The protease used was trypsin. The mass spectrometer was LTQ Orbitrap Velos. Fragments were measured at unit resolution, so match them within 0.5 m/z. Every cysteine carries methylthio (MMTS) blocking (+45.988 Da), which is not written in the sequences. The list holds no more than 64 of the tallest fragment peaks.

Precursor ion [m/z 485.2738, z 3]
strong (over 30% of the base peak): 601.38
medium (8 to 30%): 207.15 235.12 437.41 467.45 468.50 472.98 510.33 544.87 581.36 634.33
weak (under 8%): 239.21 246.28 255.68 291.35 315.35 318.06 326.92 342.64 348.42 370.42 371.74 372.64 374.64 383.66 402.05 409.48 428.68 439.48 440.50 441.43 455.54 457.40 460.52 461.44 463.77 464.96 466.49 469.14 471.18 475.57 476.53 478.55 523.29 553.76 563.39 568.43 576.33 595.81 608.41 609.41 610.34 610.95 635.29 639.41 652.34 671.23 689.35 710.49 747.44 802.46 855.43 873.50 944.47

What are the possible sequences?
SFLLDLLAATYAR - 99%

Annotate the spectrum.
207.15 is a2 | 235.12 is b2 | 437.41 is b8 2+ | 472.98 is b9 2+ | 510.33 is y4 | 523.29 is b10 2+ | 544.87 is y10-H2O 2+ | 553.76 is y10 2+ | 563.39 is y5-H2O | 581.36 is y5 | 601.38 is y11-H2O 2+ | 610.34 is y11 2+ | 634.33 is y6-H2O | 635.29 is y6-H2O isotope | 652.34 is y6 | 689.35 is b6 | 747.44 is y7-H2O | 802.46 is b7 | 855.43 is b8-H2O | 873.50 is b8

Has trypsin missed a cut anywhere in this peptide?
Count: 0.